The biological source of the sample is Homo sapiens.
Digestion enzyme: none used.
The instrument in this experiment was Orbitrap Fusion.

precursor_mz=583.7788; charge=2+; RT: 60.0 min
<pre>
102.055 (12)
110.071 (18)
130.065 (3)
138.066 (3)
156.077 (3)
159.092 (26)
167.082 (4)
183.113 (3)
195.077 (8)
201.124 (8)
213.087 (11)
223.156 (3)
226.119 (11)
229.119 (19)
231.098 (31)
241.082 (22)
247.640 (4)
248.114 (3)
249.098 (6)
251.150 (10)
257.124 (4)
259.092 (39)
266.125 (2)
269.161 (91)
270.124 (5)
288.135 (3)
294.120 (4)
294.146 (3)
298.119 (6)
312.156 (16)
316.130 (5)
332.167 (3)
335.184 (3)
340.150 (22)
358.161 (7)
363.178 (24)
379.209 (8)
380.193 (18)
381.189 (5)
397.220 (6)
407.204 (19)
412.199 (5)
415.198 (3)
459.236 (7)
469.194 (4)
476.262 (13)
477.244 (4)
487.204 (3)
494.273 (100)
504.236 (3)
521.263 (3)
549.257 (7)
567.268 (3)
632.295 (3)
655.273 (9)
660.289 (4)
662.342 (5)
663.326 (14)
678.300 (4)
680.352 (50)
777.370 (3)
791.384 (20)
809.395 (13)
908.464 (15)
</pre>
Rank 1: EEVEWPQHL (99%)
Molecular formula: C53H75N13O17
Monoisotopic mass: 1165.5404 Da
Bond coverage: 6 of 8
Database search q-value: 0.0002
Order not shown by the fragments: H8-L9
Fragment annotation: y2 = 269.161, y3 = 397.220, y4 = 494.273, y4^2 = 247.640, y5 = 680.352, y6 = 809.395, y7 = 908.464, b2 = 259.092, b3 = 358.161, b4 = 487.204, y2-H2O = 251.150, y3-H2O = 379.209, y3-NH3 = 380.193, y4-H2O = 476.262, y4-NH3 = 477.244, y5-NH3 = 663.326, y5-NH3^2 = 332.167, y6-H2O = 791.384, b2-H2O = 241.082, b3-H2O = 340.150, b4-H2O = 469.194, b5-H2O = 655.273, a1 = 102.055, a2 = 231.098, internal-EV-CO = 201.124, internal-PQ = 226.119, internal-EV = 229.119, internal-QH = 266.125, internal-EW-CO = 288.135, internal-EW-H2O = 298.119, internal-EW = 316.130, internal-PQH = 363.178, internal-WPQ = 412.199, internal-VEW = 415.198, internal-WPQH = 549.257, H immonium = 110.071, W immonium = 159.092